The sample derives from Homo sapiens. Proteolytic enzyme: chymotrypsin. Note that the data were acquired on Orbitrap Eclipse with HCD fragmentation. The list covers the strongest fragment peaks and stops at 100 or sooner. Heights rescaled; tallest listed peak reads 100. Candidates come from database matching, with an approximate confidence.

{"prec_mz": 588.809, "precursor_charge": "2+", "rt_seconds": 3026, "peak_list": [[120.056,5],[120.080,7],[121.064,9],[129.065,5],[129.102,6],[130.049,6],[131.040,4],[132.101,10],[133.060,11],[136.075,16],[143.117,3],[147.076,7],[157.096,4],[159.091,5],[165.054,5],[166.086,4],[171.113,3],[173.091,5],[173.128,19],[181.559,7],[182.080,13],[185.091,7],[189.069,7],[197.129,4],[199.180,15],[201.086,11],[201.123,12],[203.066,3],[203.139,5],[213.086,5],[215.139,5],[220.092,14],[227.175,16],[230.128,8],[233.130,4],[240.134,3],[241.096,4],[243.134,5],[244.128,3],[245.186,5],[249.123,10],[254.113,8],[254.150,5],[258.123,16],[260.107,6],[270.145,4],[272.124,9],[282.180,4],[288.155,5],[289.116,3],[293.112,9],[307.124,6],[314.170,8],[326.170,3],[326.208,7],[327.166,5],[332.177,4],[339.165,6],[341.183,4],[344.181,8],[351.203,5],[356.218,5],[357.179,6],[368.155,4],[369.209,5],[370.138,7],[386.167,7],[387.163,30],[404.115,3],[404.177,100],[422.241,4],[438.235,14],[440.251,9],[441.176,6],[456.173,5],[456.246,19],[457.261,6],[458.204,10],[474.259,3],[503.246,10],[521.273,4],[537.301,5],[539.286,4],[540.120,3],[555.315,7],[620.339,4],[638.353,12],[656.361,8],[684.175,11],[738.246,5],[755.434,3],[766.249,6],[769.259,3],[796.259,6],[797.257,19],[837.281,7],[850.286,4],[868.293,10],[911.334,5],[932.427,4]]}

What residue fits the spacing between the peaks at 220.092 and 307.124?
Delta = 87.032; match: serine (S) (residue mass 87.032).

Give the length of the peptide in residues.
A total of 12 residues.

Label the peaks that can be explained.
y1 133.060
y2 220.092
y3 307.124
y4 404.177
y5 503.246
b2 201.123
b3 288.155
b5 474.259
y2-NH3 203.066
y3-H2O 289.116
y4-H2O 386.167
b3-H2O 270.145
b4-H2O 357.179
b5-H2O 456.246
b6-H2O 555.315
b7-H2O 656.361
b8-H2O 755.434
a2 173.128
int. PSS-H2O 254.113
int. PSS 272.124

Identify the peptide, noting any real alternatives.
SLSSVVTVPSSN
Confidence: firm

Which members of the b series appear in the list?
b2, b3 and b5.